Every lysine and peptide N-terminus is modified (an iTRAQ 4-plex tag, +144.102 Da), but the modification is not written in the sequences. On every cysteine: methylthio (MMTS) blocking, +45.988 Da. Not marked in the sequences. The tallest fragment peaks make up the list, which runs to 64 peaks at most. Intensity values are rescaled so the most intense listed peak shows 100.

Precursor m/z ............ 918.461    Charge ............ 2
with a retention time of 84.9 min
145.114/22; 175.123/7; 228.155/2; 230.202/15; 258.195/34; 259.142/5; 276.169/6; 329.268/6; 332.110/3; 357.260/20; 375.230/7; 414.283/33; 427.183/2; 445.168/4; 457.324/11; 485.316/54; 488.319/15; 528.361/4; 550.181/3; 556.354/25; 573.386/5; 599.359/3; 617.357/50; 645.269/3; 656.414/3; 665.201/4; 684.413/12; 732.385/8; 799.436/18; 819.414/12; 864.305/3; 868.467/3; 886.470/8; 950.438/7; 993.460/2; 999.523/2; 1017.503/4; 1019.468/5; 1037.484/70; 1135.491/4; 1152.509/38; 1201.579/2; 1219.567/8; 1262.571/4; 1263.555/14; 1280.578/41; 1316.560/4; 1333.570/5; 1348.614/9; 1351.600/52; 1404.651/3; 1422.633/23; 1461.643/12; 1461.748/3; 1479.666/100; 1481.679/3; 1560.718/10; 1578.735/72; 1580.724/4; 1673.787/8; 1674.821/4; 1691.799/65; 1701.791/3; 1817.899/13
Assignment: LVGAAQDSMSDEIVTR (0.99)
Mods: only the fixed ones | Molecular formula: C73[13C]3H130N21[15N]O28S | Monoisotopic mass: 1834.9217 Da | Backbone bonds with an ion: 14 of 15 | From protein: DUF1641 domain-containing protein (DN052_09355, A0A2W1K283) | Location: 99-114 | Residues the ladder does not order: T15-R16
Fragment assignments: 230.20: a1+; 258.20: b1+; 259.14: y2-NH3+; 276.17: y2+; 329.27: a2+; 357.26: b2+; 375.23: y3+; 414.28: b3+; 457.32: a4+; 485.32: b4+; 488.32: y4+; 528.36: a5+; 556.35: b5+; 599.36: y5-H2O+; 617.36: y5+; 656.41: a6+; 684.41: b6+; 732.39: y6+; 799.44: b7+; 819.41: y7+; 868.47: b8-H2O+; 886.47: b8+; 950.44: y8+; 1017.50: b9+; 1019.47: y9-H2O+; 1037.48: y9+; 1135.49: y10-NH3+; 1152.51: y10+; 1201.58: b11-H2O+; 1219.57: b11+; 1262.57: y11-H2O+; 1263.56: y11-NH3+; 1280.58: y11+; 1348.61: b12+; 1351.60: y12+; 1404.65: y13-H2O+; 1422.63: y13+; 1461.64: y14-H2O+; 1479.67: y14+; 1560.72: y15-H2O+; 1578.74: y15+

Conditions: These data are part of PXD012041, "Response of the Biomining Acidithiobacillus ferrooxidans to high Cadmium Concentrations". Sample: Acidithiobacillus ferrooxidans ATCC 53993. The sample: strain: ATCC 53993; material: cells; itraq mix: control (114), adapted to 100 mM CdSO4 (115), 60 min shock in 75 mM CdSO4 (116). Digestion: trypsin. Acquisition instrument: TripleTOF 5600.